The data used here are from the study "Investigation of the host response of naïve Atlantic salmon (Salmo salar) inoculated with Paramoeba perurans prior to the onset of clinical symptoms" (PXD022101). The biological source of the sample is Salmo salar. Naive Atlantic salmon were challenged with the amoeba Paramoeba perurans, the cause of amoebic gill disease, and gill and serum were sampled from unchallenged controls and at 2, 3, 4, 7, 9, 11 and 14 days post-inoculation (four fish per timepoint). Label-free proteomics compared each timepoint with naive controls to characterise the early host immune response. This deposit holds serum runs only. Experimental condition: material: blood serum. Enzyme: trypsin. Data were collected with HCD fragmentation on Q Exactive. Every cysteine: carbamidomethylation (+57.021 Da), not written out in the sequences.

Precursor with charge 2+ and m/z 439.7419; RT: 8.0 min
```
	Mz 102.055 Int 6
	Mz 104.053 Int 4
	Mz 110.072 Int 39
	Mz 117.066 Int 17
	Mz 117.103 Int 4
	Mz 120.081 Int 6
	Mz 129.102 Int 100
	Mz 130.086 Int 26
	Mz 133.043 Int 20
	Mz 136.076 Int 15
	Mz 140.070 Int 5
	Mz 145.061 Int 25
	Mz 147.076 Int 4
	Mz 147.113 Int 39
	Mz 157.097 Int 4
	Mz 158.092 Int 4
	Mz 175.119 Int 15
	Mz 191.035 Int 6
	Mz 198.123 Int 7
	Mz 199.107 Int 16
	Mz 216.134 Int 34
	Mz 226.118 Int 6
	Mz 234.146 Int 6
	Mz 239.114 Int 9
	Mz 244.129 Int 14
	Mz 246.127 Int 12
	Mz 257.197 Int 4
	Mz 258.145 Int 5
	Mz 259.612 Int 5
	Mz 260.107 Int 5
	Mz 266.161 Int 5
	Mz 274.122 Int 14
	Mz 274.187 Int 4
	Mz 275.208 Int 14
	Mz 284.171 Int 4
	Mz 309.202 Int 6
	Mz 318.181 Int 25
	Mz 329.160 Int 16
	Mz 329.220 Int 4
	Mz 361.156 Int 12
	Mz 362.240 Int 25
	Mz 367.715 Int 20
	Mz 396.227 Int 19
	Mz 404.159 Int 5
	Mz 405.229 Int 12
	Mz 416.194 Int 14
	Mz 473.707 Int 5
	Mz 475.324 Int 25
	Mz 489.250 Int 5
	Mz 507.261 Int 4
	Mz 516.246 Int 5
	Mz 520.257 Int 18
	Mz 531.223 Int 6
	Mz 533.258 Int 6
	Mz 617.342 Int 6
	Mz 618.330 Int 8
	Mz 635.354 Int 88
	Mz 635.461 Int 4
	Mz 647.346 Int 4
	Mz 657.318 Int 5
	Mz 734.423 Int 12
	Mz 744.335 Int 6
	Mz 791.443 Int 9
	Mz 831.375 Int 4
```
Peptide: SGVCLSKK
Confidence: firm
PTMs: only the fixed ones | Precursor error: +0.1 ppm | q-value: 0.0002 | Protein match: LOW QUALITY PROTEIN: complement factor I (cfi, A0ABM3EF61) | Taxon: Salmo salar
Fragment assignments:
```
	Mz 102.055 Int 6 [?]
	Mz 104.053 Int 4 [?]
	Mz 110.072 Int 39 [?]
	Mz 117.066 Int 17 [a2]
	Mz 117.103 Int 4 [?]
	Mz 120.081 Int 6 [?]
	Mz 129.102 Int 100 [y1-H2O]
	Mz 130.086 Int 26 [y1-NH3]
	Mz 133.043 Int 20 [imm C(cam)]
	Mz 136.076 Int 15 [?]
	Mz 140.070 Int 5 [?]
	Mz 145.061 Int 25 [b2]
	Mz 147.076 Int 4 [?]
	Mz 147.113 Int 39 [y1]
	Mz 157.097 Int 4 [internal-GV]
	Mz 158.092 Int 4 [?]
	Mz 175.119 Int 15 [?]
	Mz 191.035 Int 6 [?]
	Mz 198.123 Int 7 [?]
	Mz 199.107 Int 16 [?]
	Mz 216.134 Int 34 [a3]
	Mz 226.118 Int 6 [b3-H2O]
	Mz 234.146 Int 6 [?]
	Mz 239.114 Int 9 [?]
	Mz 244.129 Int 14 [b3]
	Mz 246.127 Int 12 [internal-CL-CO]
	Mz 257.197 Int 4 [y2-H2O]
	Mz 258.145 Int 5 [?]
	Mz 259.612 Int 5 [?]
	Mz 260.107 Int 5 [internal-VC]
	Mz 266.161 Int 5 [?]
	Mz 274.122 Int 14 [internal-CL]
	Mz 274.187 Int 4 [?]
	Mz 275.208 Int 14 [y2]
	Mz 284.171 Int 4 [?]
	Mz 309.202 Int 6 [?]
	Mz 318.181 Int 25 [y5++]
	Mz 329.160 Int 16 [?]
	Mz 329.220 Int 4 [internal-LSK]
	Mz 361.156 Int 12 [internal-CLS]
	Mz 362.240 Int 25 [y3]
	Mz 367.715 Int 20 [y6++]
	Mz 396.227 Int 19 [y7++]
	Mz 404.159 Int 5 [b4]
	Mz 405.229 Int 12 [?]
	Mz 416.194 Int 14 [?]
	Mz 473.707 Int 5 [?]
	Mz 475.324 Int 25 [y4]
	Mz 489.250 Int 5 [internal-CLSK]
	Mz 507.261 Int 4 [?]
	Mz 516.246 Int 5 [?]
	Mz 520.257 Int 18 [?]
	Mz 531.223 Int 6 [?]
	Mz 533.258 Int 6 [?]
	Mz 617.342 Int 6 [y5-H2O]
	Mz 618.330 Int 8 [y5-NH3]
	Mz 635.354 Int 88 [y5]
	Mz 635.461 Int 4 [?]
	Mz 647.346 Int 4 [?]
	Mz 657.318 Int 5 [?]
	Mz 734.423 Int 12 [y6]
	Mz 744.335 Int 6 [?]
	Mz 791.443 Int 9 [y7]
	Mz 831.375 Int 4 [?]
```
Likely co-fragmented peptide: KEDDSSHDMVR/3 at m/z 440.19, with 175.119 -> y1, 258.145 -> b2, 274.187 -> y2, 405.229 -> y3, 520.257 -> y4, 657.318 -> y5, 831.375 -> y7